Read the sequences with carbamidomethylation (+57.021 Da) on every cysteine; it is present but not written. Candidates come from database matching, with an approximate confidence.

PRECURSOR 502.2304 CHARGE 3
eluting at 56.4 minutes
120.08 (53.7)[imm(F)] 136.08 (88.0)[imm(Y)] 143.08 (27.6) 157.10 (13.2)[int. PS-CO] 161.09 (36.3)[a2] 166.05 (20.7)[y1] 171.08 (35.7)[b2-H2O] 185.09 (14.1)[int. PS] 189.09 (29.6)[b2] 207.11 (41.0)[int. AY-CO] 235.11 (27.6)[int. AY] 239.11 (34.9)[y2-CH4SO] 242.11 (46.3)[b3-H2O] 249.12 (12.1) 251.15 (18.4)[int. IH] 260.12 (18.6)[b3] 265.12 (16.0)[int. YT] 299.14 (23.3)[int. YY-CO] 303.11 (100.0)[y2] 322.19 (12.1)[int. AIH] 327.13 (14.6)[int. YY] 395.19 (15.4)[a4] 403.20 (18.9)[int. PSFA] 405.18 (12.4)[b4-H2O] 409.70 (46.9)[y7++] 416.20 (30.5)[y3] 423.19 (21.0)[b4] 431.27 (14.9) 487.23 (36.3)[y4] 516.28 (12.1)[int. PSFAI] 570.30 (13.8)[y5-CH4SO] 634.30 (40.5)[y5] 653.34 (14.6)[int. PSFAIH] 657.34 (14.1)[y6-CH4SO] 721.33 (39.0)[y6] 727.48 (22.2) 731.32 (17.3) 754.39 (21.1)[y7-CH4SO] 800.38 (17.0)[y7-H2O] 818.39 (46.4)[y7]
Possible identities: {"STAYYTPSFAIHM[Oxidation]": "confident, 99%"}
Modified residues: oxidation on M13
Elemental formula: C69H97N15O21S
Monoisotopic mass: 1503.6704 Da
Error: -0.7 ppm
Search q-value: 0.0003
Neutral mass: 1503.669 Da

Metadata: The proteins were cleaved with trypsin. Acquired on Q Exactive HF.